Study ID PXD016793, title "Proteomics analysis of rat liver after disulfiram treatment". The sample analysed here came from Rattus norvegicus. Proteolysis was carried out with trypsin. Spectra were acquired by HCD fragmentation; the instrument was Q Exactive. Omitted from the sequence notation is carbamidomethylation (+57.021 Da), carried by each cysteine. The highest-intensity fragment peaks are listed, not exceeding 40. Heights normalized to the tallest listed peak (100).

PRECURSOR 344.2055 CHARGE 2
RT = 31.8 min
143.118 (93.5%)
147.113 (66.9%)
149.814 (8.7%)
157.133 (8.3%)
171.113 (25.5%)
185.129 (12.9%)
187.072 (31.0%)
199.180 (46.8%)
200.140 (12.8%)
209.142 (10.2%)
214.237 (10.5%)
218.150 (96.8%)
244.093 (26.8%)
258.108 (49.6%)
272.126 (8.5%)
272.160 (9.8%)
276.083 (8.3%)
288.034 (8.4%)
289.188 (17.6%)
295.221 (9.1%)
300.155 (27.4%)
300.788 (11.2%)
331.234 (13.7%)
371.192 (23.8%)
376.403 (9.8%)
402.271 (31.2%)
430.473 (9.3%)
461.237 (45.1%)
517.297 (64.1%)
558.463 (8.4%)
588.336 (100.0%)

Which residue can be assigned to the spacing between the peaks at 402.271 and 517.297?
The peaks are 115.026 apart, matching aspartate (D) with residue mass 115.027.

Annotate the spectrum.
147.113  y1 +K
218.150  y2 +A
331.234  y3 +L
402.271  y4 +A
517.297  y5 +D
588.336  y6 +A
171.113  b2 +VA
200.140  y2-18
143.118  a2
157.133  internal-AL-28
185.129  internal-AL
187.072  internal-AD
258.108  internal-ADA
300.155  internal-DAL
371.192  internal-ADAL

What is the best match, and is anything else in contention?
VADALAK
ID confidence: very high, 99%

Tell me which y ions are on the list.
y1, y2, y3, y4, y5 and y6.